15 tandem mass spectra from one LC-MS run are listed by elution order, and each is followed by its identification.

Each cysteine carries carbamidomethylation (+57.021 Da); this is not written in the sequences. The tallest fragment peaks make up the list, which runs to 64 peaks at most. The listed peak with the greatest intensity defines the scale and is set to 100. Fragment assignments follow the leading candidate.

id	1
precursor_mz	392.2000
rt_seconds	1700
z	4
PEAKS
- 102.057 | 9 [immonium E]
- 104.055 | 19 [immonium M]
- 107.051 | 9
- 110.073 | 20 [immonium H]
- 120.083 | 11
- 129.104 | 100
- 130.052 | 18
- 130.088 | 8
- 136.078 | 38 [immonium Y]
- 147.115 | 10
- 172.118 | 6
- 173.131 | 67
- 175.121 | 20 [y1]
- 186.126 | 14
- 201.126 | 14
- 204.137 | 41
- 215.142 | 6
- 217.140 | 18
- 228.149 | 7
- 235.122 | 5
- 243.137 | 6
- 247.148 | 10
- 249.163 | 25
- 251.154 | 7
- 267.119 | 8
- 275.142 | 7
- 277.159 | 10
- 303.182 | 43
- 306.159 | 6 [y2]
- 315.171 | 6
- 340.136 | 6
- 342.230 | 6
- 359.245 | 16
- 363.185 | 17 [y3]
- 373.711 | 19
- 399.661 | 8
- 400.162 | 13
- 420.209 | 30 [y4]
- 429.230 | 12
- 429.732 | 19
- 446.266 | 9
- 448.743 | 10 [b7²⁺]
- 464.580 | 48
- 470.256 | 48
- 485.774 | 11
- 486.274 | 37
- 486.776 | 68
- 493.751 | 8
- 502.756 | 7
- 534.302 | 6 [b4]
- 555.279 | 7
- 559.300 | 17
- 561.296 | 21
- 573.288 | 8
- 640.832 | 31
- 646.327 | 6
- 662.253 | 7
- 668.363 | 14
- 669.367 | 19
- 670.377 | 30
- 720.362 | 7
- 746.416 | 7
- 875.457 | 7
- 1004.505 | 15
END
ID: LKEYPHQYSGGMR - fairly confident
Measured neutral mass: 1564.771 Da

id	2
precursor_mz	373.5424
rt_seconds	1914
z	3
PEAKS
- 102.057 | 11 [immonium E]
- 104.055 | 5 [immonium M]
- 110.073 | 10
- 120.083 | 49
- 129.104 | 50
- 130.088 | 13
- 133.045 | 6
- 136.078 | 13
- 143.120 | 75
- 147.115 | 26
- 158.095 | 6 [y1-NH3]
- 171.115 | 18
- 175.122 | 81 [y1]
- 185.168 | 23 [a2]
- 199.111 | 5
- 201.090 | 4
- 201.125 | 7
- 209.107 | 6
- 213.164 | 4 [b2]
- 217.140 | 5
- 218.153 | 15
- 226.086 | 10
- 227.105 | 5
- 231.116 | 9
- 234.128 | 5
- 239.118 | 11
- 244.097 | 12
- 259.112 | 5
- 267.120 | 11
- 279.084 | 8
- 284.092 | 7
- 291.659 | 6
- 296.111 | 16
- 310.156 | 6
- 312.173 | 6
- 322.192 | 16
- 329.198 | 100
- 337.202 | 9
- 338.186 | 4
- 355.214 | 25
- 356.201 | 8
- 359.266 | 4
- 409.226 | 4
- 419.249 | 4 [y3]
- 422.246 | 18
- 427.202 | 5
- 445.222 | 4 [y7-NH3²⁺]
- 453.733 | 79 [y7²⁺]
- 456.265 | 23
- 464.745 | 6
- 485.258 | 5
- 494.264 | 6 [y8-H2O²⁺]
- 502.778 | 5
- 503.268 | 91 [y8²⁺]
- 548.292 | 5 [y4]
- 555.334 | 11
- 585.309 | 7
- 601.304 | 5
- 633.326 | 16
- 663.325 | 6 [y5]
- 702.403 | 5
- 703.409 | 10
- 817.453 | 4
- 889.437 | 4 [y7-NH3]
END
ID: IVSRDEIMR - confident
Measured neutral mass: 1117.605 Da
Probably co-isolated: AVENFVTHAK (3+, m/z 372.54): 147.115: y1 | 171.115: b2 | 218.153: y2 | 355.214: y3 | 456.265: y4 | 555.334: y5 | 702.403: y6

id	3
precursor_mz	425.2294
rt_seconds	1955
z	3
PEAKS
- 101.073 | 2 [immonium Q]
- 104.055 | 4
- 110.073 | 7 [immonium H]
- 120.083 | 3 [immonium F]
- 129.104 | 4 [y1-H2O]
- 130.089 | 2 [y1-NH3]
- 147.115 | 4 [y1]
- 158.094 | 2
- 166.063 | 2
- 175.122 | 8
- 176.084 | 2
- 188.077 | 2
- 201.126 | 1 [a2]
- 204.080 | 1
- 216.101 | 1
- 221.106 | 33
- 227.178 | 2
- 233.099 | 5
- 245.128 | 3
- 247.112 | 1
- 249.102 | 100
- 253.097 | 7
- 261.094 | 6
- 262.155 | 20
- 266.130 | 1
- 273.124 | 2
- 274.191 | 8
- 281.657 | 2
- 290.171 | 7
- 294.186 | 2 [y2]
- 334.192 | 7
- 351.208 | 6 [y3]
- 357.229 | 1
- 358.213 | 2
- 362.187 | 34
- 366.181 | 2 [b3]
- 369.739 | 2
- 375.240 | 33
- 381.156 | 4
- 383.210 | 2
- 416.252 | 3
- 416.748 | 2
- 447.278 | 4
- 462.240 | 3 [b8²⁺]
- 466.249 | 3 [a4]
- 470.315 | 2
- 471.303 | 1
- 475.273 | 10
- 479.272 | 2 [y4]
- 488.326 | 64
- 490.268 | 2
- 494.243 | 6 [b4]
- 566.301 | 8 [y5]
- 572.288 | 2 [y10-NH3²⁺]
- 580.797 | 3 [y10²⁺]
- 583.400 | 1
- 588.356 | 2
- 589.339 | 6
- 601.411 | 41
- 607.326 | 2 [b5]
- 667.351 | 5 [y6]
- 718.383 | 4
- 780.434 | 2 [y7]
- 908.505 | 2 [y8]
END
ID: IDHQITSQGFK - fairly confident
Measured neutral mass: 1272.666 Da

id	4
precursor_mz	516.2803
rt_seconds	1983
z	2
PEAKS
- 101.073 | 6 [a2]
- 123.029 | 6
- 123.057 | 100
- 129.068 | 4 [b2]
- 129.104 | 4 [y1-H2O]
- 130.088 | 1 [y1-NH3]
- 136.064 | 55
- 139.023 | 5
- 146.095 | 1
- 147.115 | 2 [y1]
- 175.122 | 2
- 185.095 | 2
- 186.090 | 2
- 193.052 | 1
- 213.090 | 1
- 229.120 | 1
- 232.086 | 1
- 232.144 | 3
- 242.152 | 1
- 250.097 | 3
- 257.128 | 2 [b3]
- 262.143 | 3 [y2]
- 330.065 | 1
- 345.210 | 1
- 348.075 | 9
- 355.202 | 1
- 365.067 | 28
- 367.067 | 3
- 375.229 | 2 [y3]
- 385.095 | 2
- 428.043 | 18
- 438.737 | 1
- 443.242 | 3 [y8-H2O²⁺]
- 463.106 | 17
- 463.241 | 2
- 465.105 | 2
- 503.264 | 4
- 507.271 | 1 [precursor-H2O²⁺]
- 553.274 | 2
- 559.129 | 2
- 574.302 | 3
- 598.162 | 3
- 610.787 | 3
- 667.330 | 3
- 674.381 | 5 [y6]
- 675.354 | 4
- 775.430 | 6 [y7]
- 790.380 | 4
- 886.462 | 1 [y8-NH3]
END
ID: AGQTGIEIDK - fairly confident
Measured neutral mass: 1030.546 Da
Probably co-isolated: GALDTAGVDGR (2+, m/z 516.27): 175.122: y1 | 232.144: y2 | 242.152: b3 | 503.264: y5 | 574.302: y6 | 675.354: y7 | 790.380: y8

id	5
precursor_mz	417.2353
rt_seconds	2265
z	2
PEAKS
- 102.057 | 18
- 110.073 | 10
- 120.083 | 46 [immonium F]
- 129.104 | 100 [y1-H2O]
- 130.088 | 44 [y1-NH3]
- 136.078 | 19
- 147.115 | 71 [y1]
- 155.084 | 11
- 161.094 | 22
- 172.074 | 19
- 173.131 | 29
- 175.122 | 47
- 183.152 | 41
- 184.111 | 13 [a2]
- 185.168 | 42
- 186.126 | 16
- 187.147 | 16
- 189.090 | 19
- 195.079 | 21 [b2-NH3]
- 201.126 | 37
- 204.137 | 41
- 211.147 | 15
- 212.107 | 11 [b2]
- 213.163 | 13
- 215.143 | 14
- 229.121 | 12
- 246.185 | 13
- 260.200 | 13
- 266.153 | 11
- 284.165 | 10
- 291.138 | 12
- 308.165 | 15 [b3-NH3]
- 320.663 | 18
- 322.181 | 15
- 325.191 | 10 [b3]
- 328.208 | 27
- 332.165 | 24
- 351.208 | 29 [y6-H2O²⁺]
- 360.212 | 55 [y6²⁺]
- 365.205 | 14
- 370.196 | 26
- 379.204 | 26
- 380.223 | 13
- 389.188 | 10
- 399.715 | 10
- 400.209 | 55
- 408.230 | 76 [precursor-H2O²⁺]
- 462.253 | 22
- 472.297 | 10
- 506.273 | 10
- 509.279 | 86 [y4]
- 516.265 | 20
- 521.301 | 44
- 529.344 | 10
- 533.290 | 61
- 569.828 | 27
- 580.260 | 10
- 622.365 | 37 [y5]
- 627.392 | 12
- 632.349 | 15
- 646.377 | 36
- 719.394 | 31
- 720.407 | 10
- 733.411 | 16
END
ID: NPLNTFK - fairly confident
Measured neutral mass: 832.456 Da

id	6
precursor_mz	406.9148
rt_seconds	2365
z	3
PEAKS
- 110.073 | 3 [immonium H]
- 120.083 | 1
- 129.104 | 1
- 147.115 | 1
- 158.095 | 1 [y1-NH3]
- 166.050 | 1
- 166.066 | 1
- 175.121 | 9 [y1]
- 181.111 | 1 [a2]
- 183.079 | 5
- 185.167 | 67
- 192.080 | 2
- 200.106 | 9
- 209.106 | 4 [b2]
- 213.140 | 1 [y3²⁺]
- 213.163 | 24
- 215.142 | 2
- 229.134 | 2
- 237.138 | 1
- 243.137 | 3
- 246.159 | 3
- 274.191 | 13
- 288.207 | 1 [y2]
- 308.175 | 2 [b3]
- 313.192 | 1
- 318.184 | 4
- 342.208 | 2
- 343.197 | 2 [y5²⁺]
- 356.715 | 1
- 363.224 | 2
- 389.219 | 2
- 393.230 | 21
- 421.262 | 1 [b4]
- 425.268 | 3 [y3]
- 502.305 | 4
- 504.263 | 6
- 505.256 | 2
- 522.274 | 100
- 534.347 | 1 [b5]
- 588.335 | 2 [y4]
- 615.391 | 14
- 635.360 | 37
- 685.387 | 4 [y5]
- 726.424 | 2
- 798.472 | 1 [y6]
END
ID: AHVILPYHIR - fairly confident
Measured neutral mass: 1217.723 Da
Probably co-isolated: AQLIDVR (2+, m/z 407.75): 200.106: b2 | 274.191: y2 | 313.192: b3 | 389.219: y3 | 502.305: y4 | 615.391: y5

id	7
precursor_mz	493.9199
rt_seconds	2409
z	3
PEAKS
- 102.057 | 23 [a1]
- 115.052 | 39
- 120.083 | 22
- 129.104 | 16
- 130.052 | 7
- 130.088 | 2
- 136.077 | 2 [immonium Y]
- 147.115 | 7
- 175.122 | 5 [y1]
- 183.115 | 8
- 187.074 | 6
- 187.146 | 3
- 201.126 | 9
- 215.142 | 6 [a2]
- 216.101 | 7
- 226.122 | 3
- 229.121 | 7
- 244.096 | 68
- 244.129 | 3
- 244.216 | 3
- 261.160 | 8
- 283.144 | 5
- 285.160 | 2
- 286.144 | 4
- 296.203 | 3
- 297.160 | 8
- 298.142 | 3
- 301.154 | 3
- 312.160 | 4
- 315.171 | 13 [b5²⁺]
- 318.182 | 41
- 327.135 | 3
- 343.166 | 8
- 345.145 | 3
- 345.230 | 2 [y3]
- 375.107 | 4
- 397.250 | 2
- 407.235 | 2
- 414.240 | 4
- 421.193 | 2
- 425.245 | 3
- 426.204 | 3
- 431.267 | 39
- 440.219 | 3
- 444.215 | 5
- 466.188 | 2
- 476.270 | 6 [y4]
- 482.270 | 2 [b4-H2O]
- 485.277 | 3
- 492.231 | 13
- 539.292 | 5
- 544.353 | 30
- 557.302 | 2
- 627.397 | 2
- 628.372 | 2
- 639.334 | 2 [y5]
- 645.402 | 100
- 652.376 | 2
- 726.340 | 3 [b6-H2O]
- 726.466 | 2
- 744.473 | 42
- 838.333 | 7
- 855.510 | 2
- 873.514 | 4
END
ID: EITREDPYMLGR - fairly confident
Measured neutral mass: 1478.738 Da
Probably co-isolated: GGEVTLLGNK (2+, m/z 494.28): 115.052: b2 | 147.115: y1 | 244.096: b3 | 261.160: y2 | 318.182: y3 | 343.166: b4 | 431.267: y4 | 444.215: b5 | 544.353: y5 | 557.302: b6 | 645.402: y6 | 744.473: y7 | 873.514: y8

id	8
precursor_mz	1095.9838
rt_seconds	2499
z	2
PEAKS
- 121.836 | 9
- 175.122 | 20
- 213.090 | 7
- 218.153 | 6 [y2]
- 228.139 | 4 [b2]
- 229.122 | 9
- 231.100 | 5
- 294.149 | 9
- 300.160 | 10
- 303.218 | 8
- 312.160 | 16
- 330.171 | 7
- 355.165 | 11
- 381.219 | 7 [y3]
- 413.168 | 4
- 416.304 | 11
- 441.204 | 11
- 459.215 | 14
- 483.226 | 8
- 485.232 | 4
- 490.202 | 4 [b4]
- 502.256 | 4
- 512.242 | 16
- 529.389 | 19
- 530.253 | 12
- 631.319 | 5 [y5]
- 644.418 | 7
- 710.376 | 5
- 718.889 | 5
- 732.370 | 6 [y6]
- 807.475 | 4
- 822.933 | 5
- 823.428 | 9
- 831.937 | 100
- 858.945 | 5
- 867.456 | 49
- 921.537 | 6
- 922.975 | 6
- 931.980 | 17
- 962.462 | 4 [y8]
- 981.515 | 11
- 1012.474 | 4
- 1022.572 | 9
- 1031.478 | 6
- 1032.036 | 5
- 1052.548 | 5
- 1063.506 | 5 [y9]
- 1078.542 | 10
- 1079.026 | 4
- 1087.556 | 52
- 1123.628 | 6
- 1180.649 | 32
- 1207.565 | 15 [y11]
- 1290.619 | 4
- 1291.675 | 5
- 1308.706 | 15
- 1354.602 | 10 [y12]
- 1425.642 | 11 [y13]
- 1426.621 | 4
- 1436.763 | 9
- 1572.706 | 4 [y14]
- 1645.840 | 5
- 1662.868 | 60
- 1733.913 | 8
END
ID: LNM(ox)DEFAM(ox)GSTTETSYYAK - fairly confident
Measured neutral mass: 2189.953 Da
Probably co-isolated: ETVEAPEQQGTTNYDILKR (2+, m/z 1096.56): 175.122: y1 | 231.100: b2 | 303.218: y2 | 330.171: b3 | 416.304: y3 | 459.215: b4 | 529.389: y4 | 530.253: b5 | 644.418: y5 | 1012.474: b9 | 1022.572: y8 | 1123.628: y9 | 1180.649: y10 | 1308.706: y11 | 1436.763: y12 | 1662.868: y14 | 1733.913: y15

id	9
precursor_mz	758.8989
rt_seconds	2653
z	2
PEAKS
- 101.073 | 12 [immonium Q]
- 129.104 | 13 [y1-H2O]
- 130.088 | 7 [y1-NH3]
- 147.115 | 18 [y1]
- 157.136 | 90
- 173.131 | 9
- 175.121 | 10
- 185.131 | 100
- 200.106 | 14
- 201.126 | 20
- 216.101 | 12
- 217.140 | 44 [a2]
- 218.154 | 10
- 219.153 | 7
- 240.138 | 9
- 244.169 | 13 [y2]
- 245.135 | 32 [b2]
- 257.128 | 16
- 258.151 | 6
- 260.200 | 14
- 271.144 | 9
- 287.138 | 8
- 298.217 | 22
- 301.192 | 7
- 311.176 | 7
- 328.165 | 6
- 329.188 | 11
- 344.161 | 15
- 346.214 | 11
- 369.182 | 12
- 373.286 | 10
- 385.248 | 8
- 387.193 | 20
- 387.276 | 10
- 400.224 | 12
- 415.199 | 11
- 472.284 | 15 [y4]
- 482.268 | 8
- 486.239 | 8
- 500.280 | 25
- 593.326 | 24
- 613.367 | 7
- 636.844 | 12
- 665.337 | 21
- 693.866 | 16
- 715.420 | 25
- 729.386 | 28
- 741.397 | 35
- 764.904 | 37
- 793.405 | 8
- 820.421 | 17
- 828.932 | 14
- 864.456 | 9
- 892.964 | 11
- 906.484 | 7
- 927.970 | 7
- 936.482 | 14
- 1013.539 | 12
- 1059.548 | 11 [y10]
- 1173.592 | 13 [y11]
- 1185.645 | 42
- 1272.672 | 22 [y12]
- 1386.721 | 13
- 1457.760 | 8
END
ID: MIVNGDSTQVDLPK - fairly confident
Measured neutral mass: 1515.783 Da

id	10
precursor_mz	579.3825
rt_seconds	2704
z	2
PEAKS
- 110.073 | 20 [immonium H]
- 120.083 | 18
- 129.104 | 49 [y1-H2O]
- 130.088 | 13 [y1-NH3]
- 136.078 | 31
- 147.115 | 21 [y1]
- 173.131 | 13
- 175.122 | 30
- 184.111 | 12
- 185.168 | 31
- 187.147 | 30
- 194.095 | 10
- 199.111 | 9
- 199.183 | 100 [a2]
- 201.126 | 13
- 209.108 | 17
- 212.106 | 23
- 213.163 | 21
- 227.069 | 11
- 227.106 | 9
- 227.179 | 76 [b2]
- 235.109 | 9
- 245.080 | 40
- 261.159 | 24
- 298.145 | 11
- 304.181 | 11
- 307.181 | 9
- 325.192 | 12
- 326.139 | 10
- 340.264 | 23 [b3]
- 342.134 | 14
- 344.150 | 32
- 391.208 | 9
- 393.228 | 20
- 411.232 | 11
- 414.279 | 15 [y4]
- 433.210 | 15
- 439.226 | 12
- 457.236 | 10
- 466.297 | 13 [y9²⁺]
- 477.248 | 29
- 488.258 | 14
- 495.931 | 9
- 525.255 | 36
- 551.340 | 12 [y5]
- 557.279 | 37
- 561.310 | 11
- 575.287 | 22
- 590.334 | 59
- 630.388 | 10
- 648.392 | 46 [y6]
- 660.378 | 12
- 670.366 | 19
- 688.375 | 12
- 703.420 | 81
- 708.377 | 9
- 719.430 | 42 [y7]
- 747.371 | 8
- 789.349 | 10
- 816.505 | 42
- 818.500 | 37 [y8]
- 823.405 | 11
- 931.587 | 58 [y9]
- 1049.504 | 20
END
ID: LILVAPHGPLK - confident
Measured neutral mass: 1156.750 Da

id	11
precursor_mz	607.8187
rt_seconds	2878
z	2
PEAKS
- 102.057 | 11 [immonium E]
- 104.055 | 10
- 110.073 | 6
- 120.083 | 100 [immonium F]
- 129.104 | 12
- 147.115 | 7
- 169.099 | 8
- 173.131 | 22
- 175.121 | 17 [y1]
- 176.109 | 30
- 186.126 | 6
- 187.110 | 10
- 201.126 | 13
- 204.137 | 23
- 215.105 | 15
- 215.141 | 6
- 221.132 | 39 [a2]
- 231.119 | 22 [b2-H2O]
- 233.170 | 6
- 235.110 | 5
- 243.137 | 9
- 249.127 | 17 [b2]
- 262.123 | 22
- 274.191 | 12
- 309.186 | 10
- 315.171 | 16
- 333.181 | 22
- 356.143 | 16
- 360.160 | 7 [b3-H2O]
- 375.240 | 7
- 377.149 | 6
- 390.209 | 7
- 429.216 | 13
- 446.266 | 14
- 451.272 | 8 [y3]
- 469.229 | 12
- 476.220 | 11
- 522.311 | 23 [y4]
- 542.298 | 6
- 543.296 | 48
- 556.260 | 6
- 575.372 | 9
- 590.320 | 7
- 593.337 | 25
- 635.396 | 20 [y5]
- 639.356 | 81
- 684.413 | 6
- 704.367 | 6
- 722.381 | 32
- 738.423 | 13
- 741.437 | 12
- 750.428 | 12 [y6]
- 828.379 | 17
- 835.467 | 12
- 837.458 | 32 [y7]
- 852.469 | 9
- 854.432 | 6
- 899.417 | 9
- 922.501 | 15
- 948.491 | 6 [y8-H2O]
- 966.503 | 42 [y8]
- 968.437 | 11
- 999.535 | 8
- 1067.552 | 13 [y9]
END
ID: FTESDIAYLR - fairly confident
Measured neutral mass: 1213.623 Da
Probably co-isolated: MSHISTGGGASLEFIEGK (3+, m/z 607.64): 147.115: y1 | 204.137: y2 | 333.181: y3 | 356.143: b3 | 446.266: y4 | 469.229: b4 | 556.260: b5 | 593.337: y5 | 722.381: y6 | 828.379: b9 | 835.467: y7 | 899.417: b10 | 922.501: y8

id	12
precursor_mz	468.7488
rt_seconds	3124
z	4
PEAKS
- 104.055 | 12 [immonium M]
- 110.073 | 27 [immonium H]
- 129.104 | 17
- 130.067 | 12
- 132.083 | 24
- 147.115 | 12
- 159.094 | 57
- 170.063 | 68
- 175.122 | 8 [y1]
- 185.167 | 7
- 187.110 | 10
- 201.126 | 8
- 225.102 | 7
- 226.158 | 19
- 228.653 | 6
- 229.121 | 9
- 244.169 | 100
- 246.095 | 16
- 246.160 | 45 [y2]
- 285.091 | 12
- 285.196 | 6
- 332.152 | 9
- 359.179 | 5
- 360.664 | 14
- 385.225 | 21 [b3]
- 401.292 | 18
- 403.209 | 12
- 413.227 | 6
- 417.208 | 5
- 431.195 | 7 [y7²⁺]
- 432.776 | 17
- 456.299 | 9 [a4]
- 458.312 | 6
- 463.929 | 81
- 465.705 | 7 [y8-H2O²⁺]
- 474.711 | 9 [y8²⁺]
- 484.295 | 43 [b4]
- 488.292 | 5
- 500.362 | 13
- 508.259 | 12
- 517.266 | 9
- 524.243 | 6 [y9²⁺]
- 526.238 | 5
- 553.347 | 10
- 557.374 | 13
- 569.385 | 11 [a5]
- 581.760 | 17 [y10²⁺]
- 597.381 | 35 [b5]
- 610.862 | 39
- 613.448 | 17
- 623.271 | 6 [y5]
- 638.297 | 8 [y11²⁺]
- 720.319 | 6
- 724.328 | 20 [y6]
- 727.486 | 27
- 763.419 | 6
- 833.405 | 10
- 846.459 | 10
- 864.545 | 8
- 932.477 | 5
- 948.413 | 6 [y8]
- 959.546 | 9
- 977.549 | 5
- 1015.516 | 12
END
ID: IRDVILDVSHTMMDAR - confident
Measured neutral mass: 1870.966 Da

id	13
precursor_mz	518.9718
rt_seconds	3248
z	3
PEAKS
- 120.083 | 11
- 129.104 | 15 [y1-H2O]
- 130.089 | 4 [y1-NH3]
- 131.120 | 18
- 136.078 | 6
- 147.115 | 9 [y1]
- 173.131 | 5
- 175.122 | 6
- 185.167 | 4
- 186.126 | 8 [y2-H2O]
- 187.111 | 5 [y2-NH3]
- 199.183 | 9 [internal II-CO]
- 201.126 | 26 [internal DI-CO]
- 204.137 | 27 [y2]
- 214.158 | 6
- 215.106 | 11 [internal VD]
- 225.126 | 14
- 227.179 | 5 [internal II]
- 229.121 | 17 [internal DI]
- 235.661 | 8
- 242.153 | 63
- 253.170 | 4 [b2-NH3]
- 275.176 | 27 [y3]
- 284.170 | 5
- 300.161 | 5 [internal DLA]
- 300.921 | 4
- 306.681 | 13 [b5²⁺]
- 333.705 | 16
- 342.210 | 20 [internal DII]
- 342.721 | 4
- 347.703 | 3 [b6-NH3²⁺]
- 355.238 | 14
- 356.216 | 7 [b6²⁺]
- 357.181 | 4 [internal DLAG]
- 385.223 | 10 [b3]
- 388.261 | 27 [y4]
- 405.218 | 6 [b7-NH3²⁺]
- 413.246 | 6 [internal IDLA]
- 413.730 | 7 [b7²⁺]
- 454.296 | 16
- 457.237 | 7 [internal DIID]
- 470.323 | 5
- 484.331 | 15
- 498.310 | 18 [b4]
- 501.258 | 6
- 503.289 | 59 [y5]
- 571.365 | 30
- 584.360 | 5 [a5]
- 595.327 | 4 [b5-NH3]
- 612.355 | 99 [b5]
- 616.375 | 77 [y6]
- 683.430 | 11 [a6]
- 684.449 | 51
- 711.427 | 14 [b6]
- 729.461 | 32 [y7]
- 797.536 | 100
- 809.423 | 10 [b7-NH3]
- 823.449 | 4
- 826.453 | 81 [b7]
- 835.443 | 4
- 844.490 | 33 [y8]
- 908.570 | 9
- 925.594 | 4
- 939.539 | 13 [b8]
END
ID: LRDINVDIIDLAGK - fairly confident
Measured neutral mass: 1553.894 Da
Probably co-isolated: IQILSPLVR (2+, m/z 519.85): 175.122: y1 | 242.153: b2 | 355.238: b3 | 484.331: y4 | 571.365: y5 | 684.449: y6 | 797.536: y7 | 925.594: y8

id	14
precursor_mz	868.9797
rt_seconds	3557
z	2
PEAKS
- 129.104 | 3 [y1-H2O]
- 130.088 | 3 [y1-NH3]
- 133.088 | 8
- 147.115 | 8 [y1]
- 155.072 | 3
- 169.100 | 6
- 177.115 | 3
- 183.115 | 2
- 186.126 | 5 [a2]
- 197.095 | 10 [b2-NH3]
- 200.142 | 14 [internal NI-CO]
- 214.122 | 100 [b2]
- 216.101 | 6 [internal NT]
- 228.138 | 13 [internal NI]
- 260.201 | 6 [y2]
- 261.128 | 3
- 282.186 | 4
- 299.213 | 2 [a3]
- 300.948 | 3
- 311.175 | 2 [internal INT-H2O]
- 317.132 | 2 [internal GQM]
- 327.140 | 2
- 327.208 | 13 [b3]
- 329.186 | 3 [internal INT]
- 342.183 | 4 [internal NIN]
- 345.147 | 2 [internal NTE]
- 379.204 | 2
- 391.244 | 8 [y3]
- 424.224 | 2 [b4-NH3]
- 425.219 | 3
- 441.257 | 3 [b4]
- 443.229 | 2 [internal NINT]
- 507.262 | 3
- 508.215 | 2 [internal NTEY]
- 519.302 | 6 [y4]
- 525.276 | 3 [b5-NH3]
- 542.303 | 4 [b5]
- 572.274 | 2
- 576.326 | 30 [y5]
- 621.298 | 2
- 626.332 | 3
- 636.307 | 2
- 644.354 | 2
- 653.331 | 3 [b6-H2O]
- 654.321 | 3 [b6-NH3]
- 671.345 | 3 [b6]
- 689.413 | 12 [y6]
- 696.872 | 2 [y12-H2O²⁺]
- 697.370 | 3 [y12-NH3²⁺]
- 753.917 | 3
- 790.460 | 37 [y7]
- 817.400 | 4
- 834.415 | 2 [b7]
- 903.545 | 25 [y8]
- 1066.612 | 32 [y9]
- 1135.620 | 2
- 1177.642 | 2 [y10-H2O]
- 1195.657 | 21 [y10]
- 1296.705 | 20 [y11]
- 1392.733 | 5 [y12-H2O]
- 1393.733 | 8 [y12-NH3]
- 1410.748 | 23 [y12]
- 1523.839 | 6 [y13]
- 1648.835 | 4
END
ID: VNINTEYITLGQMLK - confident
Measured neutral mass: 1735.945 Da

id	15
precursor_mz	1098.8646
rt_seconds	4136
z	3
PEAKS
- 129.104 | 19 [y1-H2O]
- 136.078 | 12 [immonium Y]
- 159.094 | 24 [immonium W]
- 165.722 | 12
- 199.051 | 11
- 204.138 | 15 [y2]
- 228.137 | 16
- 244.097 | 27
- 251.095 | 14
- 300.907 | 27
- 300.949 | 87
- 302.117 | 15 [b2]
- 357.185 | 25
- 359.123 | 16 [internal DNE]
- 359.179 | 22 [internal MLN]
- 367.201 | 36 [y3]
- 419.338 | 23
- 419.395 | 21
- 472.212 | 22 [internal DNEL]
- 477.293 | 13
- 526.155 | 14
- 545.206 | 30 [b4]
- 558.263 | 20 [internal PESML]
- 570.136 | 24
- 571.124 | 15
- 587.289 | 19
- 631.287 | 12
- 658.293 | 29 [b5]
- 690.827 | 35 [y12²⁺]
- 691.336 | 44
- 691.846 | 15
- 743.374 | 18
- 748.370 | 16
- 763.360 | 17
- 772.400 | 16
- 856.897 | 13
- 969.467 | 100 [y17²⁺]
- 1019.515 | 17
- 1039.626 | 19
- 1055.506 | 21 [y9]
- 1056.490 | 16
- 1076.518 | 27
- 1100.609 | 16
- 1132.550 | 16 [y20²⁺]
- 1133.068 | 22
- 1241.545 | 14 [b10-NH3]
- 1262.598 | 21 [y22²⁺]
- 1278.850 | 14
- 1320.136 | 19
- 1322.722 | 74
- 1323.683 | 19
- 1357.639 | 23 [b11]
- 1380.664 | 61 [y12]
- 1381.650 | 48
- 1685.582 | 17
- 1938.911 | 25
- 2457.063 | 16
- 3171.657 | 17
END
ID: WDNELLEMLNVPESMLPEVHDSSYVYGK - fairly confident
Measured neutral mass: 3293.572 Da

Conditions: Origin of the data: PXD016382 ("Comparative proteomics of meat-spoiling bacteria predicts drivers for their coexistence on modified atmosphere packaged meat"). Sample conditions: material: bacterial cells; medium: meat simulation medium; time: exponential growth phase. Proteins were digested with trypsin. Spectra from Q Exactive HF-X, fragmentation method HCD.